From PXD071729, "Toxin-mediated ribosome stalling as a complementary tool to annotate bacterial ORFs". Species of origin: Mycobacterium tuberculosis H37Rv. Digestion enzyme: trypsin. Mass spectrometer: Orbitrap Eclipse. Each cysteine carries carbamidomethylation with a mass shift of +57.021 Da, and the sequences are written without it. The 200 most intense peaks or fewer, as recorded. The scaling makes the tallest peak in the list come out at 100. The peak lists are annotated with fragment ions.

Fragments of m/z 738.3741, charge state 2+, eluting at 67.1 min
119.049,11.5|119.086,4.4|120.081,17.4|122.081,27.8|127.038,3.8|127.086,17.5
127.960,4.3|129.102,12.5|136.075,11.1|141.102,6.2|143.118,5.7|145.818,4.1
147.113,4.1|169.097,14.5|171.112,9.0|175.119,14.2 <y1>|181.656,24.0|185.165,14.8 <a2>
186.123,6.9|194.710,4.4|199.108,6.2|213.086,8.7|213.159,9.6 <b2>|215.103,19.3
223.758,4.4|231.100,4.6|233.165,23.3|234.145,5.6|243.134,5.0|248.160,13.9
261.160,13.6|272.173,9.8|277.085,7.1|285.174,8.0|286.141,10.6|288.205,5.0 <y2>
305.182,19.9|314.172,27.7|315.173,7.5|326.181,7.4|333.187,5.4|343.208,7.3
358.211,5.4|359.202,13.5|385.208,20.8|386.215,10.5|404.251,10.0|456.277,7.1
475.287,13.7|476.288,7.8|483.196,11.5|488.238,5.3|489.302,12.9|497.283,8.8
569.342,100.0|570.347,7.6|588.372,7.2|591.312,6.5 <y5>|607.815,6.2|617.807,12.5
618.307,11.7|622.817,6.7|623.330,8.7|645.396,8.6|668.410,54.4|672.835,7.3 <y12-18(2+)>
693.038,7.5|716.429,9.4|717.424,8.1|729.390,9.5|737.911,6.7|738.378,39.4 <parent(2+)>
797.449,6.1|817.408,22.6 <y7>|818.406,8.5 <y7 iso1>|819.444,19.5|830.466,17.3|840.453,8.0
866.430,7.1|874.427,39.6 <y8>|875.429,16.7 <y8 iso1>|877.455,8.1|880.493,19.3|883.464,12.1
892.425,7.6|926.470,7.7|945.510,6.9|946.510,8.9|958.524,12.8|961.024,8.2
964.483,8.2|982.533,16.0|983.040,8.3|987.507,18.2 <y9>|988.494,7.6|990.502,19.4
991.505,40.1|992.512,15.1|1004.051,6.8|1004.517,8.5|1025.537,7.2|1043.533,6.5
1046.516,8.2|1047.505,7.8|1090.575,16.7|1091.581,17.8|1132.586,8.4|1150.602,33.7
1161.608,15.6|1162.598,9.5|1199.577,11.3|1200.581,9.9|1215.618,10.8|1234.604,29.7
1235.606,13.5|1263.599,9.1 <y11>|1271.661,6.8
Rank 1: LVEM(+15.99)LGPESDTLR
How sure: probable, 90%
Molecular formula: C62H106N16O23S
Theoretical neutral mass: 1474.7337 Da
Precursor error: -0.1 ppm
Explained intensity: 14%
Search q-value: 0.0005
From protein: Uncharacterized protein Rv2926c (Rv2926c, P9WL17)
Taxon: Mycobacterium tuberculosis
Neutral mass: 1474.734 Da
Order not fixed by the main ion series: L1-V2, E3-M4, P7-E8, S9-T11